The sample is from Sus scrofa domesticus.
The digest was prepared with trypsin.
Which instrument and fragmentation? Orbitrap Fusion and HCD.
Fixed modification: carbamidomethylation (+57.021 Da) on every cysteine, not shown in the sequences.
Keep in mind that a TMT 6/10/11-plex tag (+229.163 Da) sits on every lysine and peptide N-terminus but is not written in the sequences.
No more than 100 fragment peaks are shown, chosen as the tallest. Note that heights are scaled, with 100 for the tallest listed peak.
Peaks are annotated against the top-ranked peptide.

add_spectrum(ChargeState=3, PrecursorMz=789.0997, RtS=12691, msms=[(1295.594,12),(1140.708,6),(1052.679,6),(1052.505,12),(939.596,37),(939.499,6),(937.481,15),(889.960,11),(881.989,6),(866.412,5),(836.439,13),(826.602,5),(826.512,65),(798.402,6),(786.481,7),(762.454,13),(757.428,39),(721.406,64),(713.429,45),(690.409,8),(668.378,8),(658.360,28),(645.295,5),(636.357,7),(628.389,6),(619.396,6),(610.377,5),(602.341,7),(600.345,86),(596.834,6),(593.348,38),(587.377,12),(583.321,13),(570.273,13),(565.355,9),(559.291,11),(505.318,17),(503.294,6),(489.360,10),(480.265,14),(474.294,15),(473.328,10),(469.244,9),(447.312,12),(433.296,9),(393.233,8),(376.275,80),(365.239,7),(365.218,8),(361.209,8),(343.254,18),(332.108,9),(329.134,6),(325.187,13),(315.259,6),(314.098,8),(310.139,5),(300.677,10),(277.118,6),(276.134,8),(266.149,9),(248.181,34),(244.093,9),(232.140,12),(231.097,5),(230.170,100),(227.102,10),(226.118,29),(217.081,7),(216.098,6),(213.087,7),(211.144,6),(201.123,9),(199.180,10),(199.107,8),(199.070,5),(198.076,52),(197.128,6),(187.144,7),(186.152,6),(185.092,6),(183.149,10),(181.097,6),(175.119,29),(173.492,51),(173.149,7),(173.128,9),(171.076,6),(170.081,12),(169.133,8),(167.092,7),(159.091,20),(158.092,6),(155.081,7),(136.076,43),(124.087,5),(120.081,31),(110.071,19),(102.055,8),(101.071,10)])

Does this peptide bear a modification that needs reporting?
Yes, deamidation on N5.

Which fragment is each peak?
101.071: imm. Q
136.076: imm. Y
158.092: y1-NH3
175.119: y1
230.170: tag ion
300.677: y5++
314.098: int. N[Deamidated]TD-H2O
325.187: int. PQV
332.108: int. N[Deamidated]TD
365.239: a1
393.233: b1
480.265: b2
503.294: y4
565.355: a3
583.321: y5-NH3
593.348: b3
600.345: y5
713.429: y6
721.406: b4
826.512: y7
836.439: b5
937.481: b6
939.596: y8
1052.505: b7
1052.679: y9
1295.594: b10-H2O

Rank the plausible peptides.
1. YSIQN[Deamidated]TDSSSLLIIPQVTR (99%)

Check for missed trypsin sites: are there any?
None were missed.